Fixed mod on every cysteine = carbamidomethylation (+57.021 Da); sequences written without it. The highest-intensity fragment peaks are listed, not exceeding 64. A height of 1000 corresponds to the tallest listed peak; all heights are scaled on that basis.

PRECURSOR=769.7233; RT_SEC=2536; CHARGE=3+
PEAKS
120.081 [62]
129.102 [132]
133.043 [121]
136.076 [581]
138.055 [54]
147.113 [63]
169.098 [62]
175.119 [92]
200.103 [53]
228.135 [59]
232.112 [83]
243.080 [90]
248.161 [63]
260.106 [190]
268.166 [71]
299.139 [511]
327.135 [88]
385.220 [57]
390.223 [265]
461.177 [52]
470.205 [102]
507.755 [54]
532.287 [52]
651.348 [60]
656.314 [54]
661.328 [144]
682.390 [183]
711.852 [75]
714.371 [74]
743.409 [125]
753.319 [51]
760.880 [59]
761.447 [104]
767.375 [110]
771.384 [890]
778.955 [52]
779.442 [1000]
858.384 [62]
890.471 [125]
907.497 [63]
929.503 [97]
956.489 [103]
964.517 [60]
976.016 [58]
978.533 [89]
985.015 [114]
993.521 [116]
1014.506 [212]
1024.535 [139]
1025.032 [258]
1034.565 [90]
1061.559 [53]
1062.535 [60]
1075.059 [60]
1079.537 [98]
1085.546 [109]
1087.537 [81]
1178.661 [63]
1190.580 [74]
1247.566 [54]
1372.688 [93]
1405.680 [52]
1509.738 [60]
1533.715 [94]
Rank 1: VCPAVVTAHSTVAPQQPEYPR
Confidence: strong, 90%
Modified residues: only the fixed ones
Formula: C101H159N29O31S
Calculated mass: 2306.1478 Da
Precursor error: +0.1 ppm
Matched intensity: 37%
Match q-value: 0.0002
From protein: Complement component 1, r subcomponent (A0A8P4KMZ6)
Identified fragments: {"133.04": "immonium C(cam)", "136.08": "immonium Y", "175.12": "y1", "232.11": "a2", "260.11": "b2", "268.17": "internal-PAV", "507.76": "y8^2", "661.33": "y5", "771.38": "y6-H2O", "976.02": "y18^2", "1014.51": "y8", "1024.54": "y19^2", "1025.03": "y19^2 isotope", "1085.55": "y9", "1372.69": "y12", "1509.74": "y13"}

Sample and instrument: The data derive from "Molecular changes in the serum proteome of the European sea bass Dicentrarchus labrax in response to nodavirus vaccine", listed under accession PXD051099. The sample was prepared from Dicentrarchus labrax. Conditions of this sample: material: blood serum. Proteins were digested with trypsin. The instrument used was Orbitrap Exploris 480.